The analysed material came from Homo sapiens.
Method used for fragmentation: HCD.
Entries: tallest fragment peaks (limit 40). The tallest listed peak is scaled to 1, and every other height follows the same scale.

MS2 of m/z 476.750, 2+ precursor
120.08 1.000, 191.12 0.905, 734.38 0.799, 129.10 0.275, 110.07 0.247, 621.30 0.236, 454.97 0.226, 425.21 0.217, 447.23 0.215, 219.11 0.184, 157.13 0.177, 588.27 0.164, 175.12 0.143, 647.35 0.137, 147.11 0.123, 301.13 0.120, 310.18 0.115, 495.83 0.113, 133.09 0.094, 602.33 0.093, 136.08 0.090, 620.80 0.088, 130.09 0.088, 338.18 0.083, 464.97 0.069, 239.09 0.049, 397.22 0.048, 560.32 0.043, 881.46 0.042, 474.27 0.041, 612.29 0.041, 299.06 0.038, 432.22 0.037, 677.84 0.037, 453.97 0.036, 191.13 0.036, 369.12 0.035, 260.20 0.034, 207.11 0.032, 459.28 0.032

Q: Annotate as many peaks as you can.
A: 147.11 -> y1 +K, 310.18 -> y2 +Y, 447.23 -> y3 +H, 560.32 -> y4 +I, 647.35 -> y5 +S, 734.38 -> y6 +S, 881.46 -> y7 +F, 219.11 -> b2 +AF, 129.10 -> y1-H2O, 130.09 -> y1-NH3, 432.22 -> y7-H2O(2+), 191.12 -> a2, 301.13 -> internal-HY, 338.18 -> internal-SIH, 425.21 -> internal-SSIH, 110.07 -> imm H, 120.08 -> imm F, 136.08 -> imm Y

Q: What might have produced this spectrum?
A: {"AFSSIHYK": "90%"}

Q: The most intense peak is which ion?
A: At m/z 120.08: imm F, corresponding to the immonium ion of phenylalanine.

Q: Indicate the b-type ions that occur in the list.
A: b2.

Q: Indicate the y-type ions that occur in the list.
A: y1, y2, y3, y4, y5, y6 and y7.

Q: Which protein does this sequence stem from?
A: Zinc finger FYVE domain-containing protein 1 (ZFYVE1, Q9HBF4), residues 353 to 360.